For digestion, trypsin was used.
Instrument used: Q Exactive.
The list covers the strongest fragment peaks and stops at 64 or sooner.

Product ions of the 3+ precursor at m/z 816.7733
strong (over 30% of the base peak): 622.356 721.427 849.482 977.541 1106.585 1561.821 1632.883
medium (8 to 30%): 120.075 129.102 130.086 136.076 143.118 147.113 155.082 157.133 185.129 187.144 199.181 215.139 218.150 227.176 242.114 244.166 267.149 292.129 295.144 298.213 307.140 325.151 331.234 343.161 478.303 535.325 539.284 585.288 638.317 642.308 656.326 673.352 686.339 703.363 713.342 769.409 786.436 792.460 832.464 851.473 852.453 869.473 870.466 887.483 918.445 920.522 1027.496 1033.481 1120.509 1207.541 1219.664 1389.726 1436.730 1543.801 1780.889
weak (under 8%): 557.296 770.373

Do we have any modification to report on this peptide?
Nope.

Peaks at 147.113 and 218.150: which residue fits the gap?
Here the gap is 71.037, a match for alanine (A) with its residue mass of 71.037.

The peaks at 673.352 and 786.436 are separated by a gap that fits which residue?
The separation is 113.084, consistent with leucine or isoleucine (L/I) at residue mass 113.084.

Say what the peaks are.
y1-H2O (129.102), y1-NH3 (130.086), y1 (147.113), internal PG (155.082), a2 (157.133), b2 (185.129), internal LT-CO (187.144), internal LL-CO (199.181), internal LT (215.139), y2 (218.150), internal LL (227.176), internal PGS (242.114), internal SGF (292.129), y3 (331.234), internal TPGS (343.161), y4 (478.303), y5 (535.325), internal PGSTLE (585.288), y6 (622.356), b7-NH3 (656.326), b7 (673.352), y7 (721.427), b8-NH3 (769.409), b8 (786.436), y8 (792.460), y9-NH3 (832.464), y9 (849.482), b9-H2O (869.473), b9 (887.483), y10 (920.522), y11 (977.541), y12 (1106.585), y13 (1219.664), y15-H2O (1389.726), y17-H2O (1543.801), y17 (1561.821)

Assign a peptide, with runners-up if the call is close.
ALNSSSLLTPGSTLEGAGAVSGFLAK (0.99)